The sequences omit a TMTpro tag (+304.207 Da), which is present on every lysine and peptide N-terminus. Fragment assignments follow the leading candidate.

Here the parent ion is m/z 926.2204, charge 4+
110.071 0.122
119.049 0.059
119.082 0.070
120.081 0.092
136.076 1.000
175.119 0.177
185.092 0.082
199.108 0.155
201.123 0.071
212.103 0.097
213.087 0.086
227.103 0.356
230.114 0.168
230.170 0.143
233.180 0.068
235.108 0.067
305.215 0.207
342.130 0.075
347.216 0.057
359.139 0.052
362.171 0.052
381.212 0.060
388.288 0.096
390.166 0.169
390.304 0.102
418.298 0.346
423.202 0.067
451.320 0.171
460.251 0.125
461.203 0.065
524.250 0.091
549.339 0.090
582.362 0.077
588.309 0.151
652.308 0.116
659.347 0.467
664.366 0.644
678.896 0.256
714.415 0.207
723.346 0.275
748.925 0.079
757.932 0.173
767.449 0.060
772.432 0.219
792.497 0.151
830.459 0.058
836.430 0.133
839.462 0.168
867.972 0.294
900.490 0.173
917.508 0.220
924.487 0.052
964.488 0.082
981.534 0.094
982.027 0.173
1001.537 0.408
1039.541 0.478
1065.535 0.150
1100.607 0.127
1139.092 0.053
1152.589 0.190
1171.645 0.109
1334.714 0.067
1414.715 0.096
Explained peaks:
y1 175.119
y3 423.202
y3^2 212.103
y4 524.250
y5 652.308
y6 723.346
y7 836.430
y8 964.488
y9 1065.535
b1 418.298
b2 549.339
b3 664.366
b5 924.487
b6^2 678.896
b7^2 714.415
b8^2 757.932
b9^2 839.462
b10^2 867.972
b11^2 917.508
b12^2 982.027
b13^2 1039.541
b15^2 1152.589
y4-CH4SO 460.251
y5-CH4SO 588.309
y6-CH4SO 659.347
y7-CH4SO 772.432
y8-CH4SO 900.490
y9-CH4SO 1001.537
y10-CH4SO 1100.607
y11-CH4SO 1171.645
y12-CH4SO 1334.714
b8-H2O^2 748.925
b9-H2O^2 830.459
a1 390.304
DP-CO internal 185.092
PE-CO internal 199.108
VT internal 201.123
DP internal 213.087
PE internal 227.103
TQ internal 230.114
YA internal 235.108
EDP internal 342.130
PEY internal 390.166
PEYA internal 461.203
imm(Y) 136.076
tag ion 305.215
Candidate peptides:
- IMDPYKASYGVEDPEYAVTQLAQTTM(ox)R (prob. 99%)
Modified residues: oxidation on M26; Error: -2.4 ppm; Backbone bonds with an ion: 21 of 26; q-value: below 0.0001; Measured neutral mass: 3700.852 Da

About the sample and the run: organism=Homo sapiens. Conditions of this sample: strain: LNCaP; material: nuclear lysate. Proteins were cut into peptides with trypsin. Instrument: Orbitrap Exploris 480 (fragmentation by HCD).